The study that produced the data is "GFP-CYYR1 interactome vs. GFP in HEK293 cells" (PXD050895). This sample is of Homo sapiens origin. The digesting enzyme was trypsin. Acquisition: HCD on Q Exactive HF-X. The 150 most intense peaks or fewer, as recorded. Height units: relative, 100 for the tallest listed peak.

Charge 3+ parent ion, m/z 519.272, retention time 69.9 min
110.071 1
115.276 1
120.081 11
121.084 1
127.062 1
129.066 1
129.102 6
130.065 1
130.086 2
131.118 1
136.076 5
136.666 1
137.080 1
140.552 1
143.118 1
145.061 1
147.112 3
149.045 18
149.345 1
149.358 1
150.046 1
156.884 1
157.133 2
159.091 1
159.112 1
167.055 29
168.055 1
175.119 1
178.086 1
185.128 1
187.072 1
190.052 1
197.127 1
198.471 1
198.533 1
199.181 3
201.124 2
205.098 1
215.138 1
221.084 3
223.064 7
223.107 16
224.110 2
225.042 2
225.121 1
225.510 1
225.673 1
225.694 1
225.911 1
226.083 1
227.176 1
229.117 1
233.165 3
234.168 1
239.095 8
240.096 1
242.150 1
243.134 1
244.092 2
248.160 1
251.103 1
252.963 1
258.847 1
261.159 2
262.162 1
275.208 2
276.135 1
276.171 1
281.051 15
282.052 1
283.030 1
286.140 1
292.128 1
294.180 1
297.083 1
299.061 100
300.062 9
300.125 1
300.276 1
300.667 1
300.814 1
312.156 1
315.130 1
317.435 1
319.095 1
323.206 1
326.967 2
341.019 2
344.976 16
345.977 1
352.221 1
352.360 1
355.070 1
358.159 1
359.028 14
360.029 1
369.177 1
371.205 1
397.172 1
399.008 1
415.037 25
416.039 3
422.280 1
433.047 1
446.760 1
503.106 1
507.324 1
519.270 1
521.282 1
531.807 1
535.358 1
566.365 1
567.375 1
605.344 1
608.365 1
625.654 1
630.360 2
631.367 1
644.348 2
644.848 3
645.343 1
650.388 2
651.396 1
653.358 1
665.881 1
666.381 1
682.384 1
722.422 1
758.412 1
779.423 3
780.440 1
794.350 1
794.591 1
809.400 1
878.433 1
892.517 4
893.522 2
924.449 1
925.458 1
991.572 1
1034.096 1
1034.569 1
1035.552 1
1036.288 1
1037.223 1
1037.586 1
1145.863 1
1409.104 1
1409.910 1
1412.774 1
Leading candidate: SYQDAVLEDIFKK (0.99)
Mods: none
Chemical formula: C71H110N16O23
Backbone bonds with an ion: 8 of 12
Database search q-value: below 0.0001
Species: Homo sapiens
Measured neutral mass: 1554.794 Da
Interpreted peaks: 120.081 immonium F, 121.084 immonium F isotope, 129.102 y1-H2O, 130.086 y1-NH3, 136.076 immonium Y, 137.080 immonium Y isotope, 147.112 y1, 223.107 a2, 224.110 a2 isotope, 251.103 b2, 275.208 y2, 422.280 y3, 446.760 y7(2+), 519.270 parent(3+), 535.358 y4, 644.348 y11-H2O(2+), 644.848 y11-NH3(2+), 650.388 y5, 651.396 y5 isotope, 653.358 y11(2+), 779.423 y6, 892.517 y7, 893.522 y7 isotope